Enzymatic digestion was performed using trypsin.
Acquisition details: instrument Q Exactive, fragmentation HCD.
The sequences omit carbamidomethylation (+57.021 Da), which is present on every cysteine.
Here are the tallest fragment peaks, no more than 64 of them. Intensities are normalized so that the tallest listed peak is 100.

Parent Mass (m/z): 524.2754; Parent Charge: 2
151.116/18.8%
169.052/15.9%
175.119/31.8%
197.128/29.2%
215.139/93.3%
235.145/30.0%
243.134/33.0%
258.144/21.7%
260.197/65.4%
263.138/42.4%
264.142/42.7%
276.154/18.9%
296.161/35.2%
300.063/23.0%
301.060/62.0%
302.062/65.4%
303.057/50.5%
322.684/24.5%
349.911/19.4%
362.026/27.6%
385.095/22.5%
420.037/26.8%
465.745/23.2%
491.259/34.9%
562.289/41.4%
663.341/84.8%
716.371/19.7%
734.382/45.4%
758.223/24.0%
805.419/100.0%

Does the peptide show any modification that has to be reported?
Nope.

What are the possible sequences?
EIAATASTQR, high, 99%

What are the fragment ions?
175.119,y(1)
491.259,y(4)
562.289,y(5)
663.341,y(6)
734.382,y(7)
805.419,y(8)
243.134,b(2)
716.371,y(7)-H2O
296.161,b(3)-H2O
215.139,a(2)

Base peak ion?
Ion: y(8). m/z: 805.419. Corresponds to the last 8 residues (AATASTQR), charge 1+.

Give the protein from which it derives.
Fructose-1,6-bisphosphate aldolase/phosphatase (fbp, O67659), residues 211 to 220.

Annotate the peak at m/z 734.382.
The signal at m/z 734.382 is annotated y(7): the last 7 residues (ATASTQR), charge 1+.

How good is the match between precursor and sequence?
The error is +0.6 ppm relative to the theoretical m/z of 524.2751.